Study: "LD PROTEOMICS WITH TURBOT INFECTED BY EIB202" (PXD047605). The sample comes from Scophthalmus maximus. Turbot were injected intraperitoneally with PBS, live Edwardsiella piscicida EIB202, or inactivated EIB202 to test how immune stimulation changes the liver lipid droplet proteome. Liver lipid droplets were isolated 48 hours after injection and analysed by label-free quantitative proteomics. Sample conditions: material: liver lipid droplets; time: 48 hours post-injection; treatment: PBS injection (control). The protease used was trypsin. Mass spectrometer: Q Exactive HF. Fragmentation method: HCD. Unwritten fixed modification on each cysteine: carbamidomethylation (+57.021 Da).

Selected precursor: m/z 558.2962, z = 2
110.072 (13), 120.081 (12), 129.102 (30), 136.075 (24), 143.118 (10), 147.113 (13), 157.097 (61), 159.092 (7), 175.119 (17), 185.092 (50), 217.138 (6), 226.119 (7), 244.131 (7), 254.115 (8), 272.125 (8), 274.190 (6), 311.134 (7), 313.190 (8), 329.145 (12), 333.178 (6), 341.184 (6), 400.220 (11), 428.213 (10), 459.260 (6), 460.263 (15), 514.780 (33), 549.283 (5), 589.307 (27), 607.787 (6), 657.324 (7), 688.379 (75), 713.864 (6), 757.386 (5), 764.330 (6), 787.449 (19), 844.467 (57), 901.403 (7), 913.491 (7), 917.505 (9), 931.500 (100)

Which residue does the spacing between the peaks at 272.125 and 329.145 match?
That is a gap of 57.020, so it matches glycine (G) (residue mass 57.021).

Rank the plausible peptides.
SPSGVVEWVR - very high, 99%

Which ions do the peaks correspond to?
y1 (175.119) | y2 (274.190) | y3 (460.263) | y4 (589.307) | y5 (688.379) | y6 (787.449) | y7 (844.467) | y8 (931.500) | y9(2+) (514.780) | b2 (185.092) | b3 (272.125) | b4 (329.145) | b5 (428.213) | y8-H2O (913.491) | b3-H2O (254.115) | b4-H2O (311.134) | a2 (157.097) | a3 (244.131) | a5 (400.220) | internal-PSGV (341.184) | imm W (159.092)

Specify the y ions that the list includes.
y1, y2, y3, y4, y5, y6, y7, y8 and y9.

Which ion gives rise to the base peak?
mz=931.500; ion=y8; description=the last 8 residues (SGVVEWVR), charge 1+

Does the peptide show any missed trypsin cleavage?
The peptide contains none.